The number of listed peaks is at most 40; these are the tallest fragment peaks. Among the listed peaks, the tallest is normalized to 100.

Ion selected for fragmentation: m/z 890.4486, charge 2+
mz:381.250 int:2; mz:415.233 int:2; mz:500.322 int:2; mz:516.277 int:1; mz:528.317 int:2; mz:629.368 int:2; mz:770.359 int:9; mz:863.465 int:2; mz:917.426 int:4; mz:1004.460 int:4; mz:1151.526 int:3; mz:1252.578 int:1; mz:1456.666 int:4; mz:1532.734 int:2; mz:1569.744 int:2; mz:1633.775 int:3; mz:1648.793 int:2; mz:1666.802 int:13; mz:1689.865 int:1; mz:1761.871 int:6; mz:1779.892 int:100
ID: LPLGFTFSFPC(cam)HQTK (very high)
Modified residues: carbamidomethylation on C11
Molecular formula: C84H122N20O21S
Mass error: +0.7 ppm
Share of listed intensity explained: 96%
Bonds covered: 11 of 14
From protein: Hexokinase-2 (Hk2, O08528)
Residues: 148-162
Measured neutral mass: 1778.883 Da
Residues the ladder does not order: P10-Q13
Assigned peaks: 381.25 (b4), 415.23 (int(PLGF)), 500.32 (a5), 516.28 (int(PLGFT)), 528.32 (b5), 629.37 (b6), 770.36 (y6), 863.47 (b8), 917.43 (y7), 1004.46 (y8), 1151.53 (y9), 1252.58 (y10), 1456.67 (y12), 1532.73 (b13), 1569.74 (y13), 1633.78 (b14), 1648.79 (y14-18), 1666.80 (y14), 1779.89 (precursor)

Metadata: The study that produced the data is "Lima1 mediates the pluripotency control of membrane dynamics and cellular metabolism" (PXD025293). The sample was prepared from Mus musculus. Sample details: treatment: proximity-dependent biotinylation of Lima1 interactors; extract: anti-biotin antibody enrichment of biotinylated peptides. Protein cleavage by trypsin. What were the spectra measured on? timsTOF Pro. Fragment peaks have been charge-reduced to 1+ wherever their charge could be determined.